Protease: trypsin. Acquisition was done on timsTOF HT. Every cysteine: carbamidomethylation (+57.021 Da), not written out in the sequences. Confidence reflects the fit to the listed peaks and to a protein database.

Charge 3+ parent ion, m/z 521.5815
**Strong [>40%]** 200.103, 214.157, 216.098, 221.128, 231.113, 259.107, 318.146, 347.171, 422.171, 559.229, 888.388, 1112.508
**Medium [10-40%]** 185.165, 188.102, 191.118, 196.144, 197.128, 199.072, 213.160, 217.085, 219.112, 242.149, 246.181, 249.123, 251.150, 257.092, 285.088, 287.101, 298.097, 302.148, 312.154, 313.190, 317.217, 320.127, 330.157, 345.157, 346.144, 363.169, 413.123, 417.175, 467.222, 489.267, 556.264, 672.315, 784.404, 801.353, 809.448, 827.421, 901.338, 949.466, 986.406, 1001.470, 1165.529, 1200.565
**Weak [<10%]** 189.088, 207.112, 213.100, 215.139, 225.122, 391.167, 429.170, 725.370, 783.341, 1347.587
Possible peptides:
* NTFAQLSELHCDK	99%
PTMs: only the fixed ones
Formula: C66H103N19O23S
Precursor error: +2.0 ppm
Intensity explained: 43%
Peak identities: 422.171 y3; 559.229 y4; 672.315 y5; 801.353 y6; 888.388 y7; 1001.470 y8; 1200.565 y10; 216.098 b2; 363.169 b3; 783.341 y6-H2O; 1112.508 y9-NH3; 556.264 y9-H2O++; 199.072 b2-NH3; 345.157 b3-H2O; 346.144 b3-NH3; 417.175 b4-NH3; 188.102 a2; 313.190 internal AQL; 347.171 internal FAQ; 413.123 internal HCD; 467.222 internal SELH